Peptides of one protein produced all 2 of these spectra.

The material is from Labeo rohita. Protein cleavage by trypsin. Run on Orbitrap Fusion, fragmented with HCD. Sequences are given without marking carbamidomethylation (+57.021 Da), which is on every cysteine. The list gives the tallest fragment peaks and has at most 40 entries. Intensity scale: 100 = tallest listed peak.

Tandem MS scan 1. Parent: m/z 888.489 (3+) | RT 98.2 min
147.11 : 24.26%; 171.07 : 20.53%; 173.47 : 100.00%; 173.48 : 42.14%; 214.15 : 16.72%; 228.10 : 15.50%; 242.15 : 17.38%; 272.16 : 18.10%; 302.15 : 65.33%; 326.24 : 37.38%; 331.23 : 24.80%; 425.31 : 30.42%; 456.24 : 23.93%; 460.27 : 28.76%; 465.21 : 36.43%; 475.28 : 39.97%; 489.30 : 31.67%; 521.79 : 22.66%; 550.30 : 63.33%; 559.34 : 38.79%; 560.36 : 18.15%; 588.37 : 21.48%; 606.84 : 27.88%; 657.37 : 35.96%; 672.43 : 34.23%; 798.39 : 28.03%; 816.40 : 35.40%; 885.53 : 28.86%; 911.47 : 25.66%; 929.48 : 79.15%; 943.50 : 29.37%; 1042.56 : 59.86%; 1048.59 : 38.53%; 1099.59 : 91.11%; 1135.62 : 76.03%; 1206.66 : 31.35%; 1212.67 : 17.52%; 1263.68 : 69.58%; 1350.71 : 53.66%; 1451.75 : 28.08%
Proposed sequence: VPGTTTSATLIGLTSGASYNVIVEALK (fairly high)
Peak assignments:
b12	1099.59
b10	929.48
y10	1135.62
y12	1263.68
b11	1042.56
y13	1350.71
y5	559.34
y9	1048.59
b9	816.40
y6	672.43
y11	1206.66
y8	885.53
y4	460.27
y14	1451.75
b9-H2O	798.39
b10-H2O	911.47
y3	331.23
y1	147.11
b5	456.24
int. GLT	272.16
b13	1212.67

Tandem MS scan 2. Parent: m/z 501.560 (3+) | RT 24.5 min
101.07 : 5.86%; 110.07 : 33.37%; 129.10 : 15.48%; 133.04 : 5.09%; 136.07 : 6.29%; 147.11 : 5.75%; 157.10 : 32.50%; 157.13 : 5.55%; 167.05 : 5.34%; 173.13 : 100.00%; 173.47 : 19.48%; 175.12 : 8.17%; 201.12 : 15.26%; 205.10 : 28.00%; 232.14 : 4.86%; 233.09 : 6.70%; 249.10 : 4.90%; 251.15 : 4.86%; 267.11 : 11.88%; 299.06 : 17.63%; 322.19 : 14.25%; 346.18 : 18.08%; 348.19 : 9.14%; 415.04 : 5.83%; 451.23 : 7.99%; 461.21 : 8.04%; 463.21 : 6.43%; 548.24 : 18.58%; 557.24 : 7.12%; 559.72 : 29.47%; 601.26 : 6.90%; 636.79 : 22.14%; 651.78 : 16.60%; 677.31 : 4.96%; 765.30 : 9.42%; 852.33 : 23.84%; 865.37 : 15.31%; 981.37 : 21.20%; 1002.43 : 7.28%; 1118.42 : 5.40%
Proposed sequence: SLAIHESGCSDNGR (high)
Peak assignments:
a2	173.13
Imm-H	110.07
y10++	559.72
y8	852.33
y9	981.37
y5	548.24
y3	346.18
y12++	651.78
b2	201.12
int. AIH	322.19
int. HE	267.11
y7	765.30
y1	175.12
y4	461.21
int. AIHE	451.23
y10	1118.42
Imm-C(cam)	133.04
int. HE-H2O	249.10
int. IH	251.15
y2	232.14
Likely co-fragmented peptide: TMAAQHGMVDDGSGK, 3+, precursor 502.22. Ions: y1 147.11, b2 233.09, y4 348.19, y5 463.21, y7 677.31, y9 865.37, y10 1002.43

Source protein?
Fibronectin (ROHU_018088, A0A498NCX8).